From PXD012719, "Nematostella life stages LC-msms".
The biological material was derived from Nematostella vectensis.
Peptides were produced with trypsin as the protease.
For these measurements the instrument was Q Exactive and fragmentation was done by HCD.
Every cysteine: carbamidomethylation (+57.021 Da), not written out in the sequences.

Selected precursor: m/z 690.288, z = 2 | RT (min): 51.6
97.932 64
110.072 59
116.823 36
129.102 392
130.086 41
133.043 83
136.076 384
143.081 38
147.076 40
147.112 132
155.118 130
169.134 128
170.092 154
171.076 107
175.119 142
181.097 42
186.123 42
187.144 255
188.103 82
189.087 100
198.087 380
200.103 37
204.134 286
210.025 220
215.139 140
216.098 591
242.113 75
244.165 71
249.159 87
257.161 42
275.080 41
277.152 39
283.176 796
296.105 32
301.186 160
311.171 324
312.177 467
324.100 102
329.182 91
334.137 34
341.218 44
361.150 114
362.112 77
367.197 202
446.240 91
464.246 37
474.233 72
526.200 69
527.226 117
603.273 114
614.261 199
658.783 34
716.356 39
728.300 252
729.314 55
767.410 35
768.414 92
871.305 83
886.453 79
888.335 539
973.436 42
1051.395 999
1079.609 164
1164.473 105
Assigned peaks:
ion	m/z
y1	147.11
y2	204.13
y3	367.20
y4	527.23
y5	614.26
y6	728.30
y7	888.34
y8	1051.40
y8 2+	526.20
y9	1164.47
b3	216.10
b4	329.18
y1-H2O	129.10
y1-NH3	130.09
y2-H2O	186.12
y7-NH3	871.31
b3-H2O	198.09
b4-H2O	311.17
b5-H2O	474.23
a3	188.10
a4	301.19
internal TI-CO	187.14
internal TI	215.14
internal IY-CO	249.16
internal CN	275.08
internal IY	277.15
internal YC-CO	296.11
internal YC	324.10
internal CNS	362.11
C(cam) immonium	133.04
Y immonium	136.08
First choice: GGTIYCNSCYGK
How sure: firm
Modified residues: only the fixed ones
Calculated mass: 1378.5646 Da
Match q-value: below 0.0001
Protein match: Cysteine-rich protein 1 (NEMVEDRAFT_v1g78916, A7RFC8)
Position in protein: 54-65